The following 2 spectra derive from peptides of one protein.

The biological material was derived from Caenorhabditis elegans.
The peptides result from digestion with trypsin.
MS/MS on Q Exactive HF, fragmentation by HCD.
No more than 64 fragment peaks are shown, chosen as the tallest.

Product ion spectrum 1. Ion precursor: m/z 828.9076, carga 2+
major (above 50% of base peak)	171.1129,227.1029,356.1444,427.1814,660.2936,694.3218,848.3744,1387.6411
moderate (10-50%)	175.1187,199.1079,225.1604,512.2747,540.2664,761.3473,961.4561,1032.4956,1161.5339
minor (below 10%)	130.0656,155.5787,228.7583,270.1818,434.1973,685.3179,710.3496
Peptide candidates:
- VAVPEEALSTPEGSDR (confidence 99%)
Explained peaks: {"175.1187": "y1", "434.1973": "y4", "660.2936": "y6", "761.3473": "y7", "848.3744": "y8", "961.4561": "y9", "1032.4956": "y10", "1161.5339": "y11", "1387.6411": "y13", "694.3218": "y13(2+)", "171.1129": "b2", "270.1818": "b3", "685.3179": "y13-18(2+)", "199.1079": "int TP", "227.1029": "int PE", "356.1444": "int PEE", "427.1814": "int PEEA", "540.2664": "int PEEAL"}

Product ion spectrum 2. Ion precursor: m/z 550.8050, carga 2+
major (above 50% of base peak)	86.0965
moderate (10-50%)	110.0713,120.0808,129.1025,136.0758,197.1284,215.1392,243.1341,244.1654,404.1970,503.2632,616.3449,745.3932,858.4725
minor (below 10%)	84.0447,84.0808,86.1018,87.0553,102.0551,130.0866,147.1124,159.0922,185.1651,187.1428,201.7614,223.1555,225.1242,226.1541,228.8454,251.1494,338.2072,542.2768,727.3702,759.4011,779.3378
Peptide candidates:
- ELLEIVC(+57.02)PK (confidence 99%)
Explained peaks: {"147.1124": "y1", "244.1654": "y2", "404.1970": "y3", "503.2632": "y4", "616.3449": "y5", "745.3932": "y6", "858.4725": "y7", "243.1341": "b2", "129.1025": "y1-18", "130.0866": "y1-17", "226.1541": "y2-18", "727.3702": "y6-18", "225.1242": "b2-18", "338.2072": "b3-18", "102.0551": "a1", "215.1392": "a2", "84.0447": "E-18 immonium", "84.0808": "K-17 immonium", "86.0965": "L/I immonium"}

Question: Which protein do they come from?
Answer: Rap-GAP domain-containing protein (sipa-1, H2L2C2).

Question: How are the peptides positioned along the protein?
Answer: VAVPEEALSTPEGSDR (313-328), ELLEIVCPK (336-344).

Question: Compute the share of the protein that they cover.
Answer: Of the 997 residues in the protein, the peptides cover 25, or 3%.